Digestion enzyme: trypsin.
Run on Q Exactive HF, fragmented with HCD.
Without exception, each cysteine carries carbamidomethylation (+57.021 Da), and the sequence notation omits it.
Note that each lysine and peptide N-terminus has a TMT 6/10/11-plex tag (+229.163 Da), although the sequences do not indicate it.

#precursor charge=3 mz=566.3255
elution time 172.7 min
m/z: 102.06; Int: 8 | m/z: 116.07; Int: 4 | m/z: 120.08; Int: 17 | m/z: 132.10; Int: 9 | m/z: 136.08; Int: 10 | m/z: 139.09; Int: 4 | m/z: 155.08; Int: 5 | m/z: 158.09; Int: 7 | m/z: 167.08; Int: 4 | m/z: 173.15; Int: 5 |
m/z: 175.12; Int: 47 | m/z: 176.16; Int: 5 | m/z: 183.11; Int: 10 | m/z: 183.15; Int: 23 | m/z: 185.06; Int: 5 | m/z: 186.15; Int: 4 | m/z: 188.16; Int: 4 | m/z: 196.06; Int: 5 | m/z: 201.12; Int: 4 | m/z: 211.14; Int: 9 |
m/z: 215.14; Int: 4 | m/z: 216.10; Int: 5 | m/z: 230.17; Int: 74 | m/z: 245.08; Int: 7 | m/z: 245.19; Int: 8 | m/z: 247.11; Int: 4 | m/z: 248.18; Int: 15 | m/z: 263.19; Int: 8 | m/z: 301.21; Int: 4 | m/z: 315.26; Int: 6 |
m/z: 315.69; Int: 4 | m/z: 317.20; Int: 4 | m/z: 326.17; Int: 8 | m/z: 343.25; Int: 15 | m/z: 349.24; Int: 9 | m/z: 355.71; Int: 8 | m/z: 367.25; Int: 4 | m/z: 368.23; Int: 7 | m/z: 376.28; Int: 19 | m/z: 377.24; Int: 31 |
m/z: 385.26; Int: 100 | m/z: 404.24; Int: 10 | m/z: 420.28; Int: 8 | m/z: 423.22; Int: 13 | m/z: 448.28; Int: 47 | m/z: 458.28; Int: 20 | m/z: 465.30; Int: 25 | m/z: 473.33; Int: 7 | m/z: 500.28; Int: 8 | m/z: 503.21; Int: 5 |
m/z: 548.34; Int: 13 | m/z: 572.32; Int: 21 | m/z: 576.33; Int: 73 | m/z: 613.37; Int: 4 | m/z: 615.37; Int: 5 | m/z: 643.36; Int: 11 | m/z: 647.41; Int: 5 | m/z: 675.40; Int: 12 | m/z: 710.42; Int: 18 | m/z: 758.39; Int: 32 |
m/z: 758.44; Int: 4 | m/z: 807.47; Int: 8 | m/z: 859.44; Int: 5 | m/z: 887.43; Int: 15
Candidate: FAQVTNPPIDPLR, probability 50%; or FAQVTNPPIDPIR, probability 50%
Leucine and isoleucine cannot be told apart here.
Measured neutral mass: 1695.955 Da
Fragment assignments under the best match: y1 175.12, y3 385.26, y4 500.28, y5 613.37, y6 710.42, y6^2 355.71, y7 807.47, y7^2 404.24, b1 377.24, b2 448.28, b3 576.33, b4 675.40, y1-17 158.09, y3-18 367.25, y3-17 368.23, b5-18 758.44, a1 349.24, a2 420.28, a3 548.34, a4 647.41, int. VT-18 183.11, int. PI-28 183.15, int. VT 201.12, int. PI 211.14, int. TN 216.10, int. PID 326.17, int. PPID 423.22, imm(F) 120.08, whole tag 230.17